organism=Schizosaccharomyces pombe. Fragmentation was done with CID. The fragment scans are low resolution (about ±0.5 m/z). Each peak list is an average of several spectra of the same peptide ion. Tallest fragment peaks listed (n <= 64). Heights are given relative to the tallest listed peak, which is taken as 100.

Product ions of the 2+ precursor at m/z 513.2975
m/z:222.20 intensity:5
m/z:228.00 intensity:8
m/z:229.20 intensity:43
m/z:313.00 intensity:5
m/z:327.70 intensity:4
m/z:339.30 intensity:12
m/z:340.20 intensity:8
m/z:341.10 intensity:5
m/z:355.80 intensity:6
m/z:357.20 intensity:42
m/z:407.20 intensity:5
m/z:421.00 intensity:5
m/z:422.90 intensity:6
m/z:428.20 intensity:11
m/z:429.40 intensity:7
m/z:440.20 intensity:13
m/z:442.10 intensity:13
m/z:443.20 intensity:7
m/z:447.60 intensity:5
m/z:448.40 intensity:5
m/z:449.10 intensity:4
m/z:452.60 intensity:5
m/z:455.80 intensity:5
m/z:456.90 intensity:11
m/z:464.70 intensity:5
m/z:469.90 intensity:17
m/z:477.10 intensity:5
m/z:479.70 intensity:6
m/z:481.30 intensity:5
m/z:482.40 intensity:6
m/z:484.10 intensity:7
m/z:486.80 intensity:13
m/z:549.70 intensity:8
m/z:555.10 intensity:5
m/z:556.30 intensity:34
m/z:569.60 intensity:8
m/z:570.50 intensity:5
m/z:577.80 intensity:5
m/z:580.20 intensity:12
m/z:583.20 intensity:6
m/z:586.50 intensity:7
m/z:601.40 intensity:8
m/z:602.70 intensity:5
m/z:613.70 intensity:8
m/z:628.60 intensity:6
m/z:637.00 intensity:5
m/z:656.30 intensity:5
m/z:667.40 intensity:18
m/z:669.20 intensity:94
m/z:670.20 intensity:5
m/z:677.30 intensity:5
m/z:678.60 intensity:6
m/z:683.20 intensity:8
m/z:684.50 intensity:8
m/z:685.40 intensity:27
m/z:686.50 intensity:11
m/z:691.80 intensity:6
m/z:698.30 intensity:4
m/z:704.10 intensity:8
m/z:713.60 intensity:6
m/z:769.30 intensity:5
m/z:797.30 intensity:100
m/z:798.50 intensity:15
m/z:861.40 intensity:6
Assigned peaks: y2 or b2 (229.20) | y3-H2O (339.30) | y3 (357.20) | b5 (556.30) | y5 (569.60) | y6-NH3 (667.40) | b6 (669.20) | b6 iso1 (670.20) | y6 (684.50) | y7 or b7 (797.30)
Suggested sequence: IDIDVLQPL
Probability: 0.99
Share of listed intensity explained: 48%
Protein: Adenylosuccinate lyase (ade8, O60105)
Species: Schizosaccharomyces pombe
Order taken from the database: I1-I3, Q7-L9